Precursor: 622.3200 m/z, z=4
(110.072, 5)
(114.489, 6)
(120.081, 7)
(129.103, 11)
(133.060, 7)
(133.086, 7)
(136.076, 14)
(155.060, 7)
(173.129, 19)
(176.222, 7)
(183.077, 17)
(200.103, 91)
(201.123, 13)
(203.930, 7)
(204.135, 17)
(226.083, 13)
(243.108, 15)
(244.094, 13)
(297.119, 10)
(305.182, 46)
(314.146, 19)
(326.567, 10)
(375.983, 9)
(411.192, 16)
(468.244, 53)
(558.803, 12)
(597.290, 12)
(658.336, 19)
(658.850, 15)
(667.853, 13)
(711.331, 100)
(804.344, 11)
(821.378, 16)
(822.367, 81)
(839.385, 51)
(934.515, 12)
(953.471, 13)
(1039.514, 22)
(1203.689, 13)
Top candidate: AQNPLGSQ[Deamidated]HISLSLSLQNEYTGK (80%); alternatively AQNPLGSQHISLSLSLQNEYTGK isolated at M+1 (15%)
Protein match: Sialic acid-binding Ig-like lectin 12 (SIGLEC12, Q96PQ1); Residues: 448-470
Fragment ions (first sequence): 110.072 = H immonium, 129.103 = y1-H2O, 136.076 = Y immonium, 173.129 = int IS-CO, 183.077 = b2-NH3, 200.103 = b2, 201.123 = int IS, 204.135 = y2, 226.083 = int NE-H2O, 243.108 = int QN, 244.094 = int NE, 297.119 = b3-NH3, 305.182 = y3, 314.146 = b3, 468.244 = y4, 597.290 = y5, 667.853 = y12-H2O^2, 711.331 = y6, 821.378 = y7-H2O, 822.367 = y7-NH3, 839.385 = y7, 953.471 = y17^2, 1039.514 = y9

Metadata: The sample was prepared from Homo sapiens. Protease used: trypsin. Spectra were acquired by HCD fragmentation.